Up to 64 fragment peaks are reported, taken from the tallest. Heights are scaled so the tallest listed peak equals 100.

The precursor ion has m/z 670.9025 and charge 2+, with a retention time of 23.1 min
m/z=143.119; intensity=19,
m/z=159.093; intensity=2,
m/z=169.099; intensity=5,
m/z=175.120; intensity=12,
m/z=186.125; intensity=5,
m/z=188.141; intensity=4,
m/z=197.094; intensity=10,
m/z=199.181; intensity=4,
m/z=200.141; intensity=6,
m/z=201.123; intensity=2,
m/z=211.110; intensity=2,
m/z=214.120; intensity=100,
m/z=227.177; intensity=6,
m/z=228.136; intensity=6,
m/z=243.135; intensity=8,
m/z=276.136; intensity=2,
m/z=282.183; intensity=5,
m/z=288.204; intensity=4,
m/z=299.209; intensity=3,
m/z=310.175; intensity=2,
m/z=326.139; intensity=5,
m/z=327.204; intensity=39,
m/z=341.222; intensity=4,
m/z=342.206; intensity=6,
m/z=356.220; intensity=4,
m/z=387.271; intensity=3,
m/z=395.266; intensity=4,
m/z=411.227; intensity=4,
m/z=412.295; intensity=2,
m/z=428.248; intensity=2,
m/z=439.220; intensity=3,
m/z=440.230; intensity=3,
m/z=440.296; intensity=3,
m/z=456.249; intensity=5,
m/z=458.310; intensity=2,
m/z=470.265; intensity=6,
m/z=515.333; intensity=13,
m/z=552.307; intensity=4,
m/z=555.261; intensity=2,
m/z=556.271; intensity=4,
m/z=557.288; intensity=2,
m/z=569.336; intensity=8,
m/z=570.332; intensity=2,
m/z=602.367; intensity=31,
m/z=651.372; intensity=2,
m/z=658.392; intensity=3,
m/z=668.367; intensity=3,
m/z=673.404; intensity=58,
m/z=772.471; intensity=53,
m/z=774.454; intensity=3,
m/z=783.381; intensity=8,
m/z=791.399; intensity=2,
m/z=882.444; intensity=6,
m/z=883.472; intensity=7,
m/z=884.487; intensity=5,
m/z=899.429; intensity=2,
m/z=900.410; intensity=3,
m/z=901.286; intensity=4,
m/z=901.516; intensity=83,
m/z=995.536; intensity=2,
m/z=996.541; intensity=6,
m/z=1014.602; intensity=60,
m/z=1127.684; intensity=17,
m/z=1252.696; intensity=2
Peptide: VNILEVASGAVLR
Assignment confidence: 99%
Mass error: +6.0 ppm
Matched intensity: 80%
Cleavages seen: 11 of 12
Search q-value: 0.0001
Protein: Transducin beta-like protein 3 (TBL3, Q12788)
Residues: 47-59
Taxon: Homo sapiens
Observed mass: 1339.790 Da
What each peak is: 175.120 is y1 | 186.125 is a2 | 197.094 is b2-NH3 | 199.181 is int(IL-CO) | 200.141 is int(NI-CO) | 214.120 is b2 | 227.177 is int(IL) | 228.136 is int(NI) | 243.135 is int(LE) | 288.204 is y2 | 299.209 is a3 | 310.175 is b3-NH3 | 327.204 is b3 | 341.222 is int(NIL) | 342.206 is int(LEV) | 356.220 is int(ILE) | 387.271 is y3 | 458.310 is y4 | 470.265 is int(NILE) | 515.333 is y5 | 552.307 is b5-NH3 | 569.336 is b5 | 602.367 is y6 | 651.372 is b6-NH3 | 673.404 is y7 | 772.471 is y8 | 884.487 is y9-NH3 | 901.516 is y9 | 1014.602 is y10 | 1127.684 is y11

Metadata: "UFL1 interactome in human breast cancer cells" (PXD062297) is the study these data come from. Source organism: Homo sapiens. Experimental condition: strain: MDA-MB-231; material: cells; genotype: stable expression of Flag-UFL1; treatment: MG132; anti-Flag pull-down of Flag-UFL1; time: 6 h MG132; extract: anti-Flag immunoprecipitate, in-gel tryptic digest. Cleaved with trypsin. Spectra were recorded on Q Exactive using HCD fragmentation.